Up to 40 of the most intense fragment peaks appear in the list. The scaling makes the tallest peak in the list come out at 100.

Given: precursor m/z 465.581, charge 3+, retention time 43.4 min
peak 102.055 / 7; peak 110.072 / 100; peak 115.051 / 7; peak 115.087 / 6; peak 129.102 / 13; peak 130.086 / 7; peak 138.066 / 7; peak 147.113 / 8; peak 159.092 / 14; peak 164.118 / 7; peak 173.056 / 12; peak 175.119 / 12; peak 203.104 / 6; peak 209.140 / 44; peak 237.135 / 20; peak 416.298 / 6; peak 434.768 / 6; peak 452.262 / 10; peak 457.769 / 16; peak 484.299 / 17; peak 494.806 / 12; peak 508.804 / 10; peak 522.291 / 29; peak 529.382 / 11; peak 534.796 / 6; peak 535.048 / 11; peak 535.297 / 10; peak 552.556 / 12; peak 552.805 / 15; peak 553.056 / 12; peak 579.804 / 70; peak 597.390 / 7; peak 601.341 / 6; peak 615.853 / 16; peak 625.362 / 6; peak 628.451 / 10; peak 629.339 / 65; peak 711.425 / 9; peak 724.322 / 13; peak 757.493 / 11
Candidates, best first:
1. HVDEWNIGRLR | near certain
Modifications: none; Formula: C61H95N21O17; Calculated mass: 1393.7215 Da; Intensity explained: 60%; Organism: Homo sapiens; Observed mass: 1393.721 Da
Annotated peaks:
peak 102.055 / 7 = imm E; peak 110.072 / 100 = imm H; peak 115.051 / 7 = n/a; peak 115.087 / 6 = n/a; peak 129.102 / 13 = n/a; peak 130.086 / 7 = n/a; peak 138.066 / 7 = n/a; peak 147.113 / 8 = n/a; peak 159.092 / 14 = imm W; peak 164.118 / 7 = n/a; peak 173.056 / 12 = n/a; peak 175.119 / 12 = y1; peak 203.104 / 6 = n/a; peak 209.140 / 44 = a2; peak 237.135 / 20 = b2; peak 416.298 / 6 = n/a; peak 434.768 / 6 = n/a; peak 452.262 / 10 = n/a; peak 457.769 / 16 = y7++; peak 484.299 / 17 = y4-NH3; peak 494.806 / 12 = n/a; peak 508.804 / 10 = n/a; peak 522.291 / 29 = y8++; peak 529.382 / 11 = n/a; peak 534.796 / 6 = n/a; peak 535.048 / 11 = n/a; peak 535.297 / 10 = n/a; peak 552.556 / 12 = n/a; peak 552.805 / 15 = n/a; peak 553.056 / 12 = n/a; peak 579.804 / 70 = y9++; peak 597.390 / 7 = n/a; peak 601.341 / 6 = n/a; peak 615.853 / 16 = n/a; peak 625.362 / 6 = n/a; peak 628.451 / 10 = n/a; peak 629.339 / 65 = y10++; peak 711.425 / 9 = y6-NH3; peak 724.322 / 13 = n/a; peak 757.493 / 11 = n/a

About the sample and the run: The specimen is from Homo sapiens. Sample conditions: strain: U2OS; treatment: hydroxyurea; time: 24 h; extract: His10-SUMO-2 conjugate purification (denaturing). Enzyme used for proteolysis: trypsin. Dissociation method: HCD.